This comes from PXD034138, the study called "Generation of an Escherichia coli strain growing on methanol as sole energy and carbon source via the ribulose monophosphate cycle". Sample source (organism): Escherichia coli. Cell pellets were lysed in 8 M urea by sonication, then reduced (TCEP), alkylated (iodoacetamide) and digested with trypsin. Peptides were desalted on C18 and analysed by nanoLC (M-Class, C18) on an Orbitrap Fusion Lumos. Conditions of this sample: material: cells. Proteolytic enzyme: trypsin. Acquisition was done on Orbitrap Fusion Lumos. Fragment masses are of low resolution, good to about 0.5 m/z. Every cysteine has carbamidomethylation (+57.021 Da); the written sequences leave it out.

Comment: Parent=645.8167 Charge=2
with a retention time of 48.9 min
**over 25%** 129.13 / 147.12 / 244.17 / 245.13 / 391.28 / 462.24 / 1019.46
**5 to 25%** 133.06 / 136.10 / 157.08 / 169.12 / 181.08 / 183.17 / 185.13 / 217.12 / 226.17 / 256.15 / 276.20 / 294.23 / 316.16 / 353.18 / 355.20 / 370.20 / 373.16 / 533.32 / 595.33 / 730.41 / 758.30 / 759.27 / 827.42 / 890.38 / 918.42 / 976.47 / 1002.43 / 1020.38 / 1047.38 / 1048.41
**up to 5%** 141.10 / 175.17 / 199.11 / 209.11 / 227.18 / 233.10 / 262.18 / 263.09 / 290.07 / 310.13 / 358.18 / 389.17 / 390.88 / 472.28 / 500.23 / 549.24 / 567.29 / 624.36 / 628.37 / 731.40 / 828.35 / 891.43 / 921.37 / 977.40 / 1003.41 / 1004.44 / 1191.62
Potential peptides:
1. [+43.0058]-GIRPGAYCEPK	75%
Neutral mass: 1289.619 Da
Explained peaks: 129.13 [y1-H2O], 136.10 [Y immonium], 147.12 [y1], 226.17 [y2-H2O], 244.17 [y2], 353.18 [b3-NH3], 355.20 [y3-H2O], 370.20 [b3], 373.16 [y3], 533.32 [y4], 567.29 [a6], 595.33 [b6], 730.41 [a7], 758.30 [b7], 759.27 [b7 isotope], 890.38 [a8], 918.42 [b8], 921.37 [y8], 1019.46 [a9], 1047.38 [b9], 1048.41 [b9 isotope]